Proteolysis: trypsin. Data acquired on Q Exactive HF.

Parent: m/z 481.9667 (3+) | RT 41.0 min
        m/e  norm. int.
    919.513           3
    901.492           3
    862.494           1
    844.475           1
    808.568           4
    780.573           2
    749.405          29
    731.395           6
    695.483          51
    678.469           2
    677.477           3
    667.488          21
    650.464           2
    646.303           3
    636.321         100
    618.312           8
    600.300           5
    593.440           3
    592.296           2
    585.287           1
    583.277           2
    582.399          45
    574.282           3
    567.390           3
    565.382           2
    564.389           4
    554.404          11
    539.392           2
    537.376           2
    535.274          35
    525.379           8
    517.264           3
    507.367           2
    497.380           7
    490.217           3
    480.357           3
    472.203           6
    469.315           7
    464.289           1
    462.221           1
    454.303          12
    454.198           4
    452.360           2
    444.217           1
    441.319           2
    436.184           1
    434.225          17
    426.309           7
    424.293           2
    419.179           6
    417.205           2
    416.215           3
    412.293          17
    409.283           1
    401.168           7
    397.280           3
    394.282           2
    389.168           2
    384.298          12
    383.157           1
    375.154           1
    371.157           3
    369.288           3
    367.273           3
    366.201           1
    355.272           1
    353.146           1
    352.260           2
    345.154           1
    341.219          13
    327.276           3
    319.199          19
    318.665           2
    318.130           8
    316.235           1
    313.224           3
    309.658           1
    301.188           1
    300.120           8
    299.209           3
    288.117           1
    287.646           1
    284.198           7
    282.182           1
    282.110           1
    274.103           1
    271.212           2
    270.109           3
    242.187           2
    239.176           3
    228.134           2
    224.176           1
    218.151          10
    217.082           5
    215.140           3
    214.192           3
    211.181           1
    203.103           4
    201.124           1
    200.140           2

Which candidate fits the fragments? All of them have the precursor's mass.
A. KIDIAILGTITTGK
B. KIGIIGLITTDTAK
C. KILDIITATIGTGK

The answer is B, KIGIIGLITTDTAK. Ion types: b and y; matched: 1 for A, 16 for B and 2 for C.

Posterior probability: 0.99
Annotated peaks:
y2-H2O+ 200.140
y2-NH3+ 201.124
int. TT 203.103
a2+ 214.192
int. IT 215.140
int. TD 217.082
y2+ 218.151
b2-H2O+ 224.176
b2+ 242.187
int. DTA-H2O 270.109
a3+ 271.212
b3-NH3+ 282.182
int. IGI 284.198
int. DTA 288.117
b3+ 299.209
int. TTD-H2O 300.120
y3-H2O+ 301.188
y6-H2O++ 309.658
int. TTD 318.130
y6++ 318.665
y3+ 319.199
int. GIIG 341.219
y7-H2O++ 366.201
a4+ 384.298
int. TDTA 389.168
b4-H2O+ 394.282
int. IGII 397.280
b4+ 412.293
y4-H2O+ 416.215
int. TTDT 419.179
y4+ 434.225
a5+ 497.380
b5-H2O+ 507.367
y5-H2O+ 517.264
b5+ 525.379
y5+ 535.274
a6+ 554.404
b6-H2O+ 564.389
b6+ 582.399
y6-H2O+ 618.312
y6+ 636.321
a7+ 667.488
b7-H2O+ 677.477
b7+ 695.483
y7-H2O+ 731.395
y7+ 749.405
a8+ 780.573
b8+ 808.568
y8-H2O+ 844.475
y8+ 862.494
y9+ 919.513